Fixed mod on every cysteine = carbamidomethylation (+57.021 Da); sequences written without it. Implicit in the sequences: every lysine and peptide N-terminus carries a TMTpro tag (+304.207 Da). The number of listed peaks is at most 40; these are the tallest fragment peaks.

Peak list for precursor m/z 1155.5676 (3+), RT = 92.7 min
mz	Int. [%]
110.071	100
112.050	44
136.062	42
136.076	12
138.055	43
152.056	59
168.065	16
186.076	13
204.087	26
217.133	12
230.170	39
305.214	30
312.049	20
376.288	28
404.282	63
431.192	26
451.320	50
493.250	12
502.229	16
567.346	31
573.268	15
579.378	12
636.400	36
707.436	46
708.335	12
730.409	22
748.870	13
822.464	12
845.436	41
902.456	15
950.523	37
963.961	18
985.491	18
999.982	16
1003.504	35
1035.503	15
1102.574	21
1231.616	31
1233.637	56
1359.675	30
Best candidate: VYYDGTVEQHPFGEAAYPADGADAGQK
Confidence: confident
Modified residues: only the fixed ones
Protein: UPF0669 protein C6orf120 (C6orf120, Q7Z4R8)
Protein positions: 133-159
Observed mass: 3463.681 Da
Stretches of unproven order: P11-E14, A15-Y17, P18-D20, G21-A22
Fragment ions: 110.071 -> immonium H; 404.282 -> b1; 1233.637 -> y10; 451.320 -> y1; 707.436 -> y4; 845.436 -> b4; 950.523 -> y7; 636.400 -> y3; 1003.504 -> b6; 1231.616 -> b8; 567.346 -> b2; 305.214 -> whole tag; 1359.675 -> b9; 376.288 -> a1; 431.192 -> internal PFGE; 730.409 -> b3; 1102.574 -> b7; 963.961 -> b14++; 985.491 -> b6-H2O; 502.229 -> internal PFGEA; 902.456 -> b5; 573.268 -> internal PFGEAA; 748.870 -> b10++; 136.076 -> immonium Y; 822.464 -> y5; 579.378 -> y2

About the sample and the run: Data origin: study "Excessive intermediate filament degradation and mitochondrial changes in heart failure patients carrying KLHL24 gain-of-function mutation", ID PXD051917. The sample originates from Homo sapiens. The proteins underwent trypsin digestion. The instrument in this experiment was Orbitrap Exploris 480; ions were fragmented by HCD.